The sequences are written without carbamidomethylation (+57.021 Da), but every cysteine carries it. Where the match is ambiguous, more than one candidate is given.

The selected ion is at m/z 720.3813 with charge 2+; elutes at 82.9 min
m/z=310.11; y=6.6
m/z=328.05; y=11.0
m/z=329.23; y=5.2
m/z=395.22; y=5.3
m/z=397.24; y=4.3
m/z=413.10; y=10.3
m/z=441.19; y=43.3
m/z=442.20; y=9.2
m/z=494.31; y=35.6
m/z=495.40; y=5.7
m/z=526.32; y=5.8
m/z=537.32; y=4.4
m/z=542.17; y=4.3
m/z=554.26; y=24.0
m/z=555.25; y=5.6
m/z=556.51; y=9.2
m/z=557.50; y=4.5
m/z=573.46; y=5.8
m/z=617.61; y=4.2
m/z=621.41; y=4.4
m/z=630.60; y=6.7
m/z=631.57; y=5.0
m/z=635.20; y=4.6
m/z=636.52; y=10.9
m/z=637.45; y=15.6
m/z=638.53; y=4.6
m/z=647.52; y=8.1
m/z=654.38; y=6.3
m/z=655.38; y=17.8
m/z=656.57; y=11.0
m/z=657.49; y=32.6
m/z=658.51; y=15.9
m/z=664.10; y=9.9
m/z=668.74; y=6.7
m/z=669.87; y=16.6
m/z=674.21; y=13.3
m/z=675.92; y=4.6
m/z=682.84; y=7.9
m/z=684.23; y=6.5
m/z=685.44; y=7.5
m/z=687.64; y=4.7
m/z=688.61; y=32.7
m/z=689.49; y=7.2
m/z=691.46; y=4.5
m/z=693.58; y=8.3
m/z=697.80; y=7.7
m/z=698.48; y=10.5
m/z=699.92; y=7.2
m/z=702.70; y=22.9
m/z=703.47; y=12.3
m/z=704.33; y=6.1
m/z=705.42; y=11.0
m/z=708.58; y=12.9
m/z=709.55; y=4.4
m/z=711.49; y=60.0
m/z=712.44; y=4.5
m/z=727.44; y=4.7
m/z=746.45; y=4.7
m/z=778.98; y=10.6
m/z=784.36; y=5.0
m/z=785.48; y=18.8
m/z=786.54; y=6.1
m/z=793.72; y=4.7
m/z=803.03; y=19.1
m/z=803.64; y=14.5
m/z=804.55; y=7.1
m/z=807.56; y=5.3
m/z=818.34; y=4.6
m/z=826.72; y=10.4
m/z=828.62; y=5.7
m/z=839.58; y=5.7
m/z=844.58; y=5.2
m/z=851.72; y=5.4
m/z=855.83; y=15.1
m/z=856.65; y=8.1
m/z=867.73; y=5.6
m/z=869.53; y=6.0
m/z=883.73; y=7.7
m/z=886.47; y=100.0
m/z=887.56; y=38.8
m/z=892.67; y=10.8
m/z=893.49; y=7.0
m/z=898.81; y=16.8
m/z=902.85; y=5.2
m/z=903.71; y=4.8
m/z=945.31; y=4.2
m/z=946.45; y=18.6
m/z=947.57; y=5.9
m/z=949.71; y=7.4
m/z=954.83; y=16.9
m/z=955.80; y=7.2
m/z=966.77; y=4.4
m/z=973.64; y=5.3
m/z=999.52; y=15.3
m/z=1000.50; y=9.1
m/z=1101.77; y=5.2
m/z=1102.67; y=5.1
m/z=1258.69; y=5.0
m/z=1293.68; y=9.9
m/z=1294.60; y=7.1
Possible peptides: {"[Gln->pyro-Glu]-QSELITQYPHLK": "99%"}
Modifications: cyclisation to pyroglutamate on the N-terminus
Molecular formula: C66H102N16O20
Mass error: +1.7 ppm
Cleavages seen: 8 of 11
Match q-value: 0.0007
Protein: DUF985 domain-containing protein (NWMN_0639, A0A0H3KBE4)
Location: 137-148
Organism: Staphylococcus aureus
Measured neutral mass: 1438.748 Da
Identified fragments:
mz,ion
310.11,b3-H2O
328.05,b3
397.24,y3
441.19,b4
442.20,b4+i
494.31,y4
495.40,y4+i
526.32,a5
537.32,b5-NH3
554.26,b5
555.25,b5+i
647.52,b11²⁺
655.38,b6
657.49,y5
658.51,y5+i
711.49,p-H2O²⁺
785.48,y6
786.54,y6+i
869.53,y7-NH3
886.47,y7
887.56,y7+i
946.45,b8
947.57,b8+i
999.52,y8
1000.50,y8+i
1293.68,b11
1294.60,b11+i

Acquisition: The sample was taken from Staphylococcus aureus subsp. aureus str. Newman. Recorded for this sample: strain: Newman; material: cells; medium: chemically defined medium without methionine; treatment: methionine addition after methionine deprivation; dose: 10 mM methionine; time: 60 min after methionine addition; method: Orbitrap Elite, label-free. The digesting enzyme was trypsin. The data were collected using CID fragmentation. The fragment scans are low resolution (about ±0.5 m/z).